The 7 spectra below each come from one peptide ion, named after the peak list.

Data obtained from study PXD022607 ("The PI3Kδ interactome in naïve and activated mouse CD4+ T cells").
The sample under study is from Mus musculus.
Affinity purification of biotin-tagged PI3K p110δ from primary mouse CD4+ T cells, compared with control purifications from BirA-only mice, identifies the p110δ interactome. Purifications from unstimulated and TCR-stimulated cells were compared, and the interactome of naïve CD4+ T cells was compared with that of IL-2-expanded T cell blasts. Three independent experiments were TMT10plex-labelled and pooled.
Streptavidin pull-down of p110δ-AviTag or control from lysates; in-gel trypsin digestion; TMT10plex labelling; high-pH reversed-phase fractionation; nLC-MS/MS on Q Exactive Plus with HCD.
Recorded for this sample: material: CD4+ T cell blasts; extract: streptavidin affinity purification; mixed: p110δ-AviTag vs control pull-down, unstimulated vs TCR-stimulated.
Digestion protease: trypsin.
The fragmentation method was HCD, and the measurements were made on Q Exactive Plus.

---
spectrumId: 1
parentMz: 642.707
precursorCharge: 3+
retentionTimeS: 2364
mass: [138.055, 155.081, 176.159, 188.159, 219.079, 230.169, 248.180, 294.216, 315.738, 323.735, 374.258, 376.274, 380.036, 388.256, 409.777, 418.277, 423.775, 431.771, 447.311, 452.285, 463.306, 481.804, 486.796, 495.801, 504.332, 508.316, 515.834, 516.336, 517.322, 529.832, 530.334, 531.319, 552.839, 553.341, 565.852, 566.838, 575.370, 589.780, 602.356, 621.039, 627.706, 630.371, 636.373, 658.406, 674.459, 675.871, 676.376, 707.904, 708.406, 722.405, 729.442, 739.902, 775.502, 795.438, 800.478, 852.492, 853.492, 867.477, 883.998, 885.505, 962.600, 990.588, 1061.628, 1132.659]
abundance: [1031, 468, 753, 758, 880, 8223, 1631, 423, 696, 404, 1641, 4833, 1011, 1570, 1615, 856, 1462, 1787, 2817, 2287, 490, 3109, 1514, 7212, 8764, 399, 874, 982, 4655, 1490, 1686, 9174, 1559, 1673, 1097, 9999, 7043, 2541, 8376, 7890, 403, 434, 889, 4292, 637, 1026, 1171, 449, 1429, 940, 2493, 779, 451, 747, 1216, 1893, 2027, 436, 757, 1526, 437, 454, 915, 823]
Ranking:
1. (+229.16)-K(+229.16)STAGSAAAM(+15.99)AGAK(+229.16) at M+1 (0.99)
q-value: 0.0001
Peak annotations:
- int AM(+15.99), 219.079
- cleaved tag, 230.169
- b1²⁺, 294.216
- y1, 376.274
- b3²⁺, 388.256
- b4²⁺, 423.775
- y2, 447.311
- b5²⁺, 452.285
- b6-H2O²⁺, 486.796
- b6²⁺, 495.801
- y3, 504.332
- b7²⁺, 531.319
- b8²⁺, 566.838
- y4, 575.370
- b9²⁺, 602.356
- precursor-CH4SO³⁺, 621.039
- precursor-H2O³⁺, 636.373
- y5-CH4SO, 658.406
- b2, 674.459
- b10²⁺, 675.871
- b10²⁺ isotope, 676.376
- y5, 722.405
- y6-CH4SO, 729.442
- b12²⁺, 739.902
- b3, 775.502
- y7-CH4SO, 800.478
- a6, 962.600
- b6, 990.588
- b7, 1061.628
- b8, 1132.659

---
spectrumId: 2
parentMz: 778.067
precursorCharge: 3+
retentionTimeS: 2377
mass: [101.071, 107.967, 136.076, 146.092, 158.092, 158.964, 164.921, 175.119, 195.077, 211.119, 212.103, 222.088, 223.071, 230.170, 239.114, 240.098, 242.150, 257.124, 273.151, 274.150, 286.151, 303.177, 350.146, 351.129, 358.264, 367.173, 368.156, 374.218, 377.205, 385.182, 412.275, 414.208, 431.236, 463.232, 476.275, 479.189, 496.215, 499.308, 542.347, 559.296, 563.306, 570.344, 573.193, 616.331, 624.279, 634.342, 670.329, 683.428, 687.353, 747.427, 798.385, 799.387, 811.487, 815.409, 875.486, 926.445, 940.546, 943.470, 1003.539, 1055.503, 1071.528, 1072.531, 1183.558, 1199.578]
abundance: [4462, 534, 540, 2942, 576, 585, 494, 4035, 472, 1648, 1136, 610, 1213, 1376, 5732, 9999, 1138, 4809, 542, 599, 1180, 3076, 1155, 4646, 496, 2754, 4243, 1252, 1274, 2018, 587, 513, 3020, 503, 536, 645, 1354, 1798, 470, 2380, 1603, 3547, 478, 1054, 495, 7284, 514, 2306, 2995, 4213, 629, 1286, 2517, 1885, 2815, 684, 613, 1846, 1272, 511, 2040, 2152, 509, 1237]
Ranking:
1. (+229.16)-M(+15.99)VSALQQQQQQQQQQQR at M+2 (0.99)
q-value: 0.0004
Peak annotations:
- imm(Q), 101.071
- y1-NH3, 158.092
- y1, 175.119
- cleaved tag, 230.170
- y2-NH3, 286.151
- y2, 303.177
- b1, 377.205
- int QQQ, 385.182
- b2-CH4SO, 412.275
- y3-NH3, 414.208
- y3, 431.236
- b2, 476.275
- b3-CH4SO, 499.308
- y4, 559.296
- b3, 563.306
- b4-CH4SO, 570.344
- b4-H2O, 616.331
- b4, 634.342
- y5-NH3, 670.329
- b5-CH4SO, 683.428
- y5, 687.353
- b5, 747.427
- y6-NH3, 798.385
- y6-NH3 isotope, 799.387
- b6-CH4SO, 811.487
- y6, 815.409
- b6, 875.486
- y7-NH3, 926.445
- y7, 943.470
- b7, 1003.539
- y8, 1071.528
- y8 isotope, 1072.531
- y9, 1199.578

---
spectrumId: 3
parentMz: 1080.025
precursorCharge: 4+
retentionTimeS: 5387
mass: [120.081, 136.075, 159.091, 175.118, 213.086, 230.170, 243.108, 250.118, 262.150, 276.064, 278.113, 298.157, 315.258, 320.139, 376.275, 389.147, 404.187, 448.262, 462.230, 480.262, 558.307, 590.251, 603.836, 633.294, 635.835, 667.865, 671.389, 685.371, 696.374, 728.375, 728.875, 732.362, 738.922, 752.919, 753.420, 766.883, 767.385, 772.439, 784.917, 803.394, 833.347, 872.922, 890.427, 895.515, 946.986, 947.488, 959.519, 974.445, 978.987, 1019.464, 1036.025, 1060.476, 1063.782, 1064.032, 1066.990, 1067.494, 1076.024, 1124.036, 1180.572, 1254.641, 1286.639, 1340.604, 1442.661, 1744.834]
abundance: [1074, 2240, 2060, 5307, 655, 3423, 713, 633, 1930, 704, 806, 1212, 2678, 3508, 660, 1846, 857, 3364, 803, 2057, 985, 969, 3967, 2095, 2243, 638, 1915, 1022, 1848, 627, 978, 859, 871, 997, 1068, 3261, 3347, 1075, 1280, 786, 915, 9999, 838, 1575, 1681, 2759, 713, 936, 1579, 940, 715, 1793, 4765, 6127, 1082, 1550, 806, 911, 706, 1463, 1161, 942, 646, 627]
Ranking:
1. (+229.16)-IM(+15.99)RPTDVPDQGLLC(+57.02)DLLWSDPDK(+229.16)DVQGWGENDR at M+2 (0.85)
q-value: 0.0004
Peak annotations:
- imm(W), 159.091
- y1, 175.118
- cleaved tag, 230.170
- a1, 315.258
- int LC(+57.02)D, 389.147
- y3, 404.187
- b6²⁺, 480.262
- y5, 590.251
- b9²⁺, 635.835
- int DPDK(+229.16), 685.371
- b11²⁺, 728.375
- b11²⁺ isotope, 728.875
- y11²⁺, 766.883
- y11²⁺ isotope, 767.385
- b12²⁺, 784.917
- y7, 833.347
- y13²⁺, 872.922
- b6-CH4SO, 895.515
- b6, 959.519
- b15²⁺, 978.987
- y9, 1060.476
- y16²⁺, 1066.990
- y16²⁺ isotope, 1067.494
- y13, 1744.834

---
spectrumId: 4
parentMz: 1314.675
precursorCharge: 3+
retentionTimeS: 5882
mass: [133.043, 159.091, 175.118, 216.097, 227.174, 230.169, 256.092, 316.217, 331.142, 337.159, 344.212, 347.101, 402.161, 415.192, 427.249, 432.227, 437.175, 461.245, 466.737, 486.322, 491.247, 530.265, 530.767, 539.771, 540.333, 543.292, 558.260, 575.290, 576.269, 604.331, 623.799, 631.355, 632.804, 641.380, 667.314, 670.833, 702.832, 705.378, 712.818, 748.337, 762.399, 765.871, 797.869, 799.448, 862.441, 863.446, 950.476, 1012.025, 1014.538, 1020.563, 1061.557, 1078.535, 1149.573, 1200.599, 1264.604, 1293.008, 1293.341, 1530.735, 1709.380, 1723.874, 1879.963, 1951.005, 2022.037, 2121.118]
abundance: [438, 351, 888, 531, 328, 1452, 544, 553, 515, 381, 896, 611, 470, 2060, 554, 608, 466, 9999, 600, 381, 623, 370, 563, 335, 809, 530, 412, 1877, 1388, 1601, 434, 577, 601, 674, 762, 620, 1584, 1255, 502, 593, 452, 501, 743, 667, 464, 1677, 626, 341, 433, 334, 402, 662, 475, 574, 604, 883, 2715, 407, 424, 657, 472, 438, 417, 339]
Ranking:
1. (+229.16)-NM(+15.99)ITGTSQADC(+57.02)AVLIVAAGVGEFEAGISK(+229.16)N(+0.98)GQTR at M+1 (0.90)
Peak annotations:
- imm(C(cam)), 133.043
- y1, 175.118
- int SQ, 216.097
- int LI, 227.174
- cleaved tag, 230.169
- a1, 316.217
- int C(+57.02)AV, 331.142
- b1, 344.212
- int ADC(+57.02), 347.101
- int SQAD, 402.161
- b2-CH4SO, 427.249
- y4, 461.245
- b2, 491.247
- b3-CH4SO, 540.333
- y5-H2O, 558.260
- y5, 576.269
- b3, 604.331
- y10²⁺, 631.355
- b4-CH4SO, 641.380
- b4, 705.378
- b5, 762.399
- b6-CH4SO, 799.448
- y14²⁺, 862.441
- b6, 863.446
- b7, 950.476
- b8-CH4SO, 1014.538
- y7, 1020.563
- b8, 1078.535
- b9, 1149.573
- b10-CH4SO, 1200.599
- b10, 1264.604
- precursor-CH4SO³⁺, 1293.008
- precursor-CH4SO³⁺ isotope, 1293.341
- b13-CH4SO, 1530.735
- y14, 1723.874
- y16, 1879.963
- y17, 1951.005
- y18, 2022.037
- y19, 2121.118

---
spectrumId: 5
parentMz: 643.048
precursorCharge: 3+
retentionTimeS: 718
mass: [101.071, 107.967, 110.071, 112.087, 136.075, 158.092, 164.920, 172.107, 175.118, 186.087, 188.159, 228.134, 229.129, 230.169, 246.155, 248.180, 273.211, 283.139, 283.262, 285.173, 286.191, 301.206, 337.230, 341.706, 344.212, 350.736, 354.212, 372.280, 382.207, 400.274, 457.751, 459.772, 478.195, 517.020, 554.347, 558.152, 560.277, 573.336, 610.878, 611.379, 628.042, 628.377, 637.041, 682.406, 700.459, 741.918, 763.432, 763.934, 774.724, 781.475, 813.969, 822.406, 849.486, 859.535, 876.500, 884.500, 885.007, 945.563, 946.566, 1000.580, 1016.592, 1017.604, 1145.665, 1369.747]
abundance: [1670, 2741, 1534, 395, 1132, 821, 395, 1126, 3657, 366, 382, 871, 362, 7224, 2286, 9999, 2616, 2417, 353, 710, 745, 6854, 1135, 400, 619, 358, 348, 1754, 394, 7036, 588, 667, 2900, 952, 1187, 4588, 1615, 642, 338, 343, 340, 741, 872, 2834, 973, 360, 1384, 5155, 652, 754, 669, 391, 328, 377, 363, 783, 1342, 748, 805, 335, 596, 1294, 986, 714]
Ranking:
1. (+229.16)-AVPGQVQASGTPAK(+229.16)R at M+2 (0.98)
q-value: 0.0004
Peak annotations:
- imm(Q), 101.071
- imm(R-NH3), 112.087
- y1-NH3, 158.092
- y1, 175.118
- cleaved tag, 230.169
- a1, 273.211
- int PGQ, 283.139
- b1, 301.206
- y4²⁺, 350.736
- a2, 372.280
- int VPGQ, 382.207
- b2, 400.274
- b4, 554.347
- b5, 682.406
- y4, 700.459
- y13²⁺, 763.432
- y13²⁺ isotope, 763.934
- b6, 781.475
- y7, 945.563
- y7 isotope, 946.566
- y8, 1016.592
- y8 isotope, 1017.604

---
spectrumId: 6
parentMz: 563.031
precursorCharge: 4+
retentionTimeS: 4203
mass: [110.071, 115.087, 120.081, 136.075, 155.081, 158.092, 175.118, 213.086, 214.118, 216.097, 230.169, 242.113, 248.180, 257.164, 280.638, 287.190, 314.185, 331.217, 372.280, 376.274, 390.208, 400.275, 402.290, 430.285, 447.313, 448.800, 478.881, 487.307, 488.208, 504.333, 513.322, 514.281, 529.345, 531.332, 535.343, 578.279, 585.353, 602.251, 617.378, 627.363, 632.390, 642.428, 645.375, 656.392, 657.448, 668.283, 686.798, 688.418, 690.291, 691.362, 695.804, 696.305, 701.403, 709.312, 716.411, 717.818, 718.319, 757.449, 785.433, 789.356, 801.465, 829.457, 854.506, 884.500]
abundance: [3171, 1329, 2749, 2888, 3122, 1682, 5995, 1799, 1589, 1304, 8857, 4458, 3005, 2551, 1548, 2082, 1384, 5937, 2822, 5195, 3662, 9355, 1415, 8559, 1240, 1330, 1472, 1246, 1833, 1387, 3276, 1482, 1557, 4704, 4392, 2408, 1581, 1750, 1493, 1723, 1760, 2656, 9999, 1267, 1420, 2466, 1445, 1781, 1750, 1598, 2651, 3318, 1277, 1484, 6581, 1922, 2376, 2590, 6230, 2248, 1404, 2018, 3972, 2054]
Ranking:
1. (+229.16)-TVTNAVVTVPAYFNDSQR plus a calcium ion in place of two protons (+37.947 Da), site not determined (0.90)
Peak annotations:
- imm(F), 120.081
- imm(Y), 136.075
- y1-NH3, 158.092
- y1, 175.118
- cleaved tag, 230.169
- b1, 331.217
- y3, 390.208
- a2, 402.290
- b2, 430.285
- b3-H2O, 513.322
- b3, 531.332
- a4, 617.378
- b4-H2O, 627.363
- b4, 645.375
- y11²⁺, 668.283
- a5, 688.418
- b5, 716.411
- y12²⁺, 717.818
- y12²⁺ isotope, 718.319

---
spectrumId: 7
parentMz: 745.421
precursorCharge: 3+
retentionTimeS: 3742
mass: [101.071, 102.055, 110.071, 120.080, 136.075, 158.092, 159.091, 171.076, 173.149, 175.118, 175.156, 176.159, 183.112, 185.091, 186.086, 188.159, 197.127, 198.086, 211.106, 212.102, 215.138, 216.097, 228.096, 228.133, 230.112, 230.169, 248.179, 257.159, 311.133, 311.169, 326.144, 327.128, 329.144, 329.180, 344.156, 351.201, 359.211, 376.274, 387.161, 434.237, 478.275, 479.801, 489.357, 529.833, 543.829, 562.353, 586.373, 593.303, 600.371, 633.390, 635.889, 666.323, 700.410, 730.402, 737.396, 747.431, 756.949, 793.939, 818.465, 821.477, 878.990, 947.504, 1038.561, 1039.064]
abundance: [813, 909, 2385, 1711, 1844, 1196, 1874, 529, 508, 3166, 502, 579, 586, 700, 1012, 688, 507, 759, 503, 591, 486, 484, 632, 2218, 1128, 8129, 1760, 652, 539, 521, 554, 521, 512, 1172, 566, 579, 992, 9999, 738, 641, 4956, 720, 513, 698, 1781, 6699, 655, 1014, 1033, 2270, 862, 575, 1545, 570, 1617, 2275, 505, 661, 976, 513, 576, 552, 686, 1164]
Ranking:
1. (+229.16)-ELK(+229.16)EQLAELQN(+0.98)GFVR at M+1 (0.90)
Peak annotations:
- imm(Q), 101.071
- imm(E), 102.055
- imm(F), 120.080
- y1-NH3, 158.092
- y1, 175.118
- cleaved tag, 230.169
- y2-NH3, 257.159
- b1, 359.211
- y4, 478.275
- b4²⁺, 479.801
- b5²⁺, 543.829
- y5, 593.303
- b6²⁺, 600.371
- b7²⁺, 635.889
- b8²⁺, 700.410
- b9²⁺, 756.949